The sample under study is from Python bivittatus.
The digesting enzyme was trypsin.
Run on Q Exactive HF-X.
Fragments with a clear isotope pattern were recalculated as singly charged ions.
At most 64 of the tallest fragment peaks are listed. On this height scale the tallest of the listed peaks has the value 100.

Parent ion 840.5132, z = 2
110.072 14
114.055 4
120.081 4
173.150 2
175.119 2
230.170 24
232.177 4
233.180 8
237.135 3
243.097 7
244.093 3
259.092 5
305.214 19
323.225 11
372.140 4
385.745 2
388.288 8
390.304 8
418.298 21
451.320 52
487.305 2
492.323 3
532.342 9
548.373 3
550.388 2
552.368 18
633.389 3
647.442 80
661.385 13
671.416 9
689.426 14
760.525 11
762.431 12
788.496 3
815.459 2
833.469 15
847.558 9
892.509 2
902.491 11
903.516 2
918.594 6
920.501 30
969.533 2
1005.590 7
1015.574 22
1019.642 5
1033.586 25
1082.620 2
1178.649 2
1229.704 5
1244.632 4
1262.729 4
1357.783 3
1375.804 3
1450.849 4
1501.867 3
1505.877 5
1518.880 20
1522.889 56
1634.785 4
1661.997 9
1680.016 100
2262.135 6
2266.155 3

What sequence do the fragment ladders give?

From precursor m/z 840.5132 and charge 2+, the neutral mass comes to 1679.012 Da.

y series (read from the C-terminus; start 19.018, water plus a proton):
y1 451.320: +432.302 = K(+304.21)
y2 550.388: +99.068 = V
y3 647.442: +97.054 = P
y4 760.525: +113.083 = L/I
y5 847.558: +87.033 = S
y6 918.594: +71.036 = A
y7 1019.642: +101.048 = T
y9 1262.729: +243.087 = a mass that would fit D + Q, or E + N, or G + W
From the last y ion up to MH+: 417.29 = L/I with the terminal +304.21

For the b series, read from the N-terminus and start from a proton (1.007):
b1 418.298: +417.291 = L/I with the terminal +304.21
b2 532.342: +114.044 = N
b3 661.385: +129.043 = E
b4 762.431: +101.046 = T
b5 833.469: +71.038 = A
b6 920.501: +87.032 = S
b7 1033.586: +113.085 = L/I
b9 1229.704: +196.118 = a mass that would fit P + V
Remaining mass between the last b ion and MH+ - H2O: 432.30 = K(+304.21)

The peptide assignment is [TMTpro]-LNETASLPVK[TMTpro], for which the calculated mass is 1679.011 Da. Note that the steps do not separate L from I.

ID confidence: near certain, 99%
Assignments:
451.32  y(1)
550.39  y(2)
647.44  y(3)
760.53  y(4)
847.56  y(5)
918.59  y(6)
1019.64  y(7)
1262.73  y(9)
418.30  b(1)
532.34  b(2)
661.39  b(3)
762.43  b(4)
833.47  b(5)
920.50  b(6)
1033.59  b(7)
1229.70  b(9)
815.46  b(5)-H2O
902.49  b(6)-H2O
1015.57  b(7)-H2O
390.30  a(1)
633.39  a(3)
892.51  a(6)
1005.59  a(7)
1680.02  precursor
244.09  internal-NE
305.21  whole tag